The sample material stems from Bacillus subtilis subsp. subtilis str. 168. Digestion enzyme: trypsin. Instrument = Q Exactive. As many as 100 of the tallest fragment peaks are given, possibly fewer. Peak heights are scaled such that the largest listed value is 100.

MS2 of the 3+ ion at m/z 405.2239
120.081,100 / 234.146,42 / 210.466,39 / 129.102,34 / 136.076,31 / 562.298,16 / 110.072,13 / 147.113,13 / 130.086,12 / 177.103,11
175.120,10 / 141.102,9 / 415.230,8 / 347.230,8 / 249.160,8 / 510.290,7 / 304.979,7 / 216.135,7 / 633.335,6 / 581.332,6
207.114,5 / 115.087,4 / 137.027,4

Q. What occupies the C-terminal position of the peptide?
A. Lysine, K.

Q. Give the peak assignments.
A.
F immonium 120.081
y1-H2O 129.102
y1-NH3 130.086
Y immonium 136.076
y1 147.113
y2-H2O 216.135
y2 234.146
y3 347.230
b5 415.230
y4 510.290
b6 562.298
y5 581.332
b7 633.335

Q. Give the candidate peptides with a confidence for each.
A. KASAGFAAYISK 0.99